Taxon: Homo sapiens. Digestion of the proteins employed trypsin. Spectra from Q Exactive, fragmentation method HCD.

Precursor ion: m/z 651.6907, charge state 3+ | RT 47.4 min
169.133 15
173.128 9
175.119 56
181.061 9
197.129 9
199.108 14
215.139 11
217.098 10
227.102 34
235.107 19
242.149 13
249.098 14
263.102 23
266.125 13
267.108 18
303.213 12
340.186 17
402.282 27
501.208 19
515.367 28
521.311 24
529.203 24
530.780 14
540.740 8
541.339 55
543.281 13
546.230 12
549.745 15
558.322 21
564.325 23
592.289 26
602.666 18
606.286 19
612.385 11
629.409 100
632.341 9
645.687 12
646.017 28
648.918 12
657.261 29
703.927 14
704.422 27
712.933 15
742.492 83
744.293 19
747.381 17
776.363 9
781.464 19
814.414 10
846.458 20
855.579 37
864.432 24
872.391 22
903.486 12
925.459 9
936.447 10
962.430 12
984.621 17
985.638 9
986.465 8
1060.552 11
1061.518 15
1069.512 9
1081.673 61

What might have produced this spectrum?
FDEHQSKPEILNLVKR
ID confidence: very strong

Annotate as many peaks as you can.
175.119  y1
199.108  int. PE-CO
227.102  int. PE
235.107  a2
249.098  int. EH-H2O
263.102  b2
266.125  int. HQ
267.108  int. EH
303.213  y2
340.186  int. PEI
402.282  y3
501.208  a4
515.367  y4
521.311  y13^3+
529.203  b4
540.740  b9-H2O^2+
541.339  y9^2+
549.745  b9^2+
564.325  y14^3+
602.666  y15^3+
606.286  b10^2+
612.385  y5-NH3
629.409  y5
645.687  p-H2O^3+
646.017  p-NH3^3+
657.261  b5
703.927  y12-H2O^2+
704.422  y12-NH3^2+
712.933  y12^2+
742.492  y6
744.293  b6
781.464  y13^2+
855.579  y7
872.391  b7
984.621  y8
1081.673  y9